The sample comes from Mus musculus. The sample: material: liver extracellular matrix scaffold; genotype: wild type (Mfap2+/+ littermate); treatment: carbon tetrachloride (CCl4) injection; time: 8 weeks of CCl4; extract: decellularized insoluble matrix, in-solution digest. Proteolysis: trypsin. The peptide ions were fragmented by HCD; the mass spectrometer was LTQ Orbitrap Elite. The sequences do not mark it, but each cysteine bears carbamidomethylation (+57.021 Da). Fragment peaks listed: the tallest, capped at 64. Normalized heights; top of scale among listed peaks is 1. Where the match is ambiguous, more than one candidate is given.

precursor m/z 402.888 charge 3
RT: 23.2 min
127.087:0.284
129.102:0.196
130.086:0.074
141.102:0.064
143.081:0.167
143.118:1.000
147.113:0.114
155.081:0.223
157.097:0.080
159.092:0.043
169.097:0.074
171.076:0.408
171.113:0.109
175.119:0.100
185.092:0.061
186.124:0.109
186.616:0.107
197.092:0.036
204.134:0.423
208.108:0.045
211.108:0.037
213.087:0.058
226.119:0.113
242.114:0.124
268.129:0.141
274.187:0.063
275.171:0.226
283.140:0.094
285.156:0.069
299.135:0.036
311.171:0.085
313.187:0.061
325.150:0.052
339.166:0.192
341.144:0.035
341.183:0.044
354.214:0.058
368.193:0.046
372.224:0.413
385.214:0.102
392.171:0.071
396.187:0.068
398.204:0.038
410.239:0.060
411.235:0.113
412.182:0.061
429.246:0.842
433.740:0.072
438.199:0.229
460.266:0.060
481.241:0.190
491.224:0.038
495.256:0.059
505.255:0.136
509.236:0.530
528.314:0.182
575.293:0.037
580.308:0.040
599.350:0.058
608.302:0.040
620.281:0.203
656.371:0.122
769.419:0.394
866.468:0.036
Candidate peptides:
1. GLP[Oxidation]GPP[Oxidation]GAVGPAGK, probability 0.70
2. another sequence or form, probability 0.30
Observed mass: 1205.642 Da
Fragment ions:
127.087:0.284 internal GP-CO
129.102:0.196 y1-H2O
130.086:0.074 y1-NH3
141.102:0.064 internal PA-CO
143.081:0.167 internal P[Oxidation]G-CO
143.118:1.000 a2
147.113:0.114 y1
155.081:0.223 internal GP
157.097:0.080 internal VG
159.092:0.043 ?
169.097:0.074 internal PA
171.076:0.408 internal P[Oxidation]G
171.113:0.109 b2
175.119:0.100 ?
185.092:0.061 ?
186.124:0.109 y2-H2O
186.616:0.107 y4 2+
197.092:0.036 ?
204.134:0.423 y2
208.108:0.045 ?
211.108:0.037 internal PP[Oxidation]
213.087:0.058 ?
226.119:0.113 internal GPA
242.114:0.124 internal P[Oxidation]GA
268.129:0.141 internal P[Oxidation]GP
274.187:0.063 ?
275.171:0.226 y3
283.140:0.094 internal GPAG
285.156:0.069 internal GAVG
299.135:0.036 ?
311.171:0.085 ?
313.187:0.061 a4
325.150:0.052 internal GPP[Oxidation]G
339.166:0.192 internal PP[Oxidation]GA
341.144:0.035 ?
341.183:0.044 b4
354.214:0.058 y4-H2O
368.193:0.046 ?
372.224:0.413 y4
385.214:0.102 y9 2+
392.171:0.071 ?
396.187:0.068 ?
398.204:0.038 internal P[Oxidation]GAVG
410.239:0.060 ?
411.235:0.113 ?
412.182:0.061 ?
429.246:0.842 y5
433.740:0.072 y10 2+
438.199:0.229 internal P[Oxidation]GPP[Oxidation]G
460.266:0.060 ?
481.241:0.190 ?
491.224:0.038 ?
495.256:0.059 internal PP[Oxidation]GAVG
505.255:0.136 ?
509.236:0.530 internal P[Oxidation]GPP[Oxidation]GA
528.314:0.182 y6
575.293:0.037 ?
580.308:0.040 a7
599.350:0.058 y7
608.302:0.040 b7
620.281:0.203 ?
656.371:0.122 y8
769.419:0.394 y9
866.468:0.036 y10